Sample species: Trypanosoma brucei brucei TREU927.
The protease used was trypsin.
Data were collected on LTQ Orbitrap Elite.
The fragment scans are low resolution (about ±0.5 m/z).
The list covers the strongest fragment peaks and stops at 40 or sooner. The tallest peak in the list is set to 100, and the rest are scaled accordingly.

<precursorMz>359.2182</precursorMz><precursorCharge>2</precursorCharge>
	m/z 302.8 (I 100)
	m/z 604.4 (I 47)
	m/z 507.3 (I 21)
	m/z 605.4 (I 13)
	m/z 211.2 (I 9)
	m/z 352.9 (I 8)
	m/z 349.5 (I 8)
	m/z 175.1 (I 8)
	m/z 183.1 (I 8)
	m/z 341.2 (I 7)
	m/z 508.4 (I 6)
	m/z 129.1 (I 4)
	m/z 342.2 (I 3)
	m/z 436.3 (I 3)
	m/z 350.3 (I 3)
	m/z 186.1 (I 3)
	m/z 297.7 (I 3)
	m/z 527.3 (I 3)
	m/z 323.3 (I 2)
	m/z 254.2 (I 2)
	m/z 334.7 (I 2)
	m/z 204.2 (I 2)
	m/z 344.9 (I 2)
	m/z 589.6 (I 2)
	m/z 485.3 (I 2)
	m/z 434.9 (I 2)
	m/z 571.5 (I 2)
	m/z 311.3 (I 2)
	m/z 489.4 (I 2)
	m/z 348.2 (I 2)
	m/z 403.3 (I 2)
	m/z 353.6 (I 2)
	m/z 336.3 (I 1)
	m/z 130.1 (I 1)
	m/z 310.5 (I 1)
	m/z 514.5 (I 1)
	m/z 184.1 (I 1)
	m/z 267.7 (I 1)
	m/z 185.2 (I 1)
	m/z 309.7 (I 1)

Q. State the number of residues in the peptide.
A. 7 amino acid residues.

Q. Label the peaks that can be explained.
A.
- y2+, 204.2
- y5+, 507.3
- y5++, 254.2
- y6+, 604.4
- y6++, 302.8
- b2+, 211.2
- y1-H2O+, 129.1
- y2-H2O+, 186.1
- b3-NH3+, 341.2
- a2+, 183.1
- y5+ isotope, 508.4
- y6+ isotope, 605.4

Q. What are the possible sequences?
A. IPFGVGK (very high, 98%)

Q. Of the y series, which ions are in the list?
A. y2, y5 and y6.